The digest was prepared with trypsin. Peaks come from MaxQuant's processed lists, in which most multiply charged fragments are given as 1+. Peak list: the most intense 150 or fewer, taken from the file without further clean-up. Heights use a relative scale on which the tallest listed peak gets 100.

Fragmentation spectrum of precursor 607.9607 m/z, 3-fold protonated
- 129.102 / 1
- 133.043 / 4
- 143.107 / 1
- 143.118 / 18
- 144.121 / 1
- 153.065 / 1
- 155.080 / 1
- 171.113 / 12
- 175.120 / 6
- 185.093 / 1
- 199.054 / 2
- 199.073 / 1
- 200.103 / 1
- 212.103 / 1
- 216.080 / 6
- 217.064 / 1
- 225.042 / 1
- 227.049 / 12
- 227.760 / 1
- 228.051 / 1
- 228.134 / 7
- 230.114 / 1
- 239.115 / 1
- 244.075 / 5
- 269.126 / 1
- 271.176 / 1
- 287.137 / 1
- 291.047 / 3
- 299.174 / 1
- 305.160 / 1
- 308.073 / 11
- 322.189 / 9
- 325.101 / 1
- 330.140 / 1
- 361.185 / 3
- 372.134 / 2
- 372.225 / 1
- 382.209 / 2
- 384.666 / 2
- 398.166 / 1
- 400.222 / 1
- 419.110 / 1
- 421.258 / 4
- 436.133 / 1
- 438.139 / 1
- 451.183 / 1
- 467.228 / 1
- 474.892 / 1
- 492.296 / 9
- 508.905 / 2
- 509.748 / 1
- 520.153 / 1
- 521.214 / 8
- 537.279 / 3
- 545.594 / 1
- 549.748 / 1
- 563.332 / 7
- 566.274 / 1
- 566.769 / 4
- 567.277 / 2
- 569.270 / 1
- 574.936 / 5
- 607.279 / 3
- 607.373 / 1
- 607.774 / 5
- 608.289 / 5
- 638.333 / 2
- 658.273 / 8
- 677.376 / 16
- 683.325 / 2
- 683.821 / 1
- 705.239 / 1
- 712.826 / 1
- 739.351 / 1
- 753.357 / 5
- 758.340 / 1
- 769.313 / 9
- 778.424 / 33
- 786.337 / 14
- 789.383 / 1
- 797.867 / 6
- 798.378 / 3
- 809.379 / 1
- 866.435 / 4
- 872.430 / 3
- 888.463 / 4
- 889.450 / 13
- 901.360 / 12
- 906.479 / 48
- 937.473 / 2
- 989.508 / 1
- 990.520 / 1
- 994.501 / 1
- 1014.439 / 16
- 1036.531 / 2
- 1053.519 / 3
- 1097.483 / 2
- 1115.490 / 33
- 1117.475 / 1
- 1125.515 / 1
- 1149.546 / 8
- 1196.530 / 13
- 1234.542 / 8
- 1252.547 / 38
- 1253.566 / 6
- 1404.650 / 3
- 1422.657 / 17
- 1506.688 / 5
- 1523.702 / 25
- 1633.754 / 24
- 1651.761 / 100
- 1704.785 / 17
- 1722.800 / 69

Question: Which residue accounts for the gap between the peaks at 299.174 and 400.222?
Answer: A gap of 101.048 fits threonine (T), residue mass 101.048.

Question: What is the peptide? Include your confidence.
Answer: {"VAGATGLHTLDQHC(cam)GER": "confident"}

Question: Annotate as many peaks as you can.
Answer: 175.120 [y1 +R] | 361.185 [y3 +GE] | 521.214 [y4 +C(cam)] | 658.273 [y5 +H] | 786.337 [y6 +Q] | 901.360 [y7 +D] | 451.183 [y7 2+] | 1014.439 [y8 +L] | 1115.490 [y9 +T] | 1252.547 [y10 +H] | 683.325 [y11 2+ +L] | 1422.657 [y12 +G] | 1523.702 [y13 +T] | 797.867 [y14 2+ +A] | 1651.761 [y15 +G] | 1722.800 [y16 +A] | 574.936 [y16 3+] | 171.113 [b2 +VA] | 228.134 [b3 +G] | 299.174 [b4 +A] | 400.222 [b5 +T] | 287.137 [y2-NH3] | 769.313 [y6-NH3] | 384.666 [y6-H2O 2+] | 1097.483 [y9-H2O] | 1234.542 [y10-H2O] | 1404.650 [y12-H2O] | 1506.688 [y13-NH3] | 753.357 [y13-H2O 2+] | 1633.754 [y15-H2O] | 1704.785 [y16-H2O] | 382.209 [b5-H2O] | 143.118 [a2] | 271.176 [a4] | 372.225 [a5] | 200.103 [AGA internal] | 212.103 [GAT-H2O internal] | 230.114 [GAT internal] | 239.115 [HT internal] | 467.228 [HTLD internal] | 133.043 [immonium C(cam)] | 144.121 [a2 isotope] | 683.821 [y11 2+ isotope]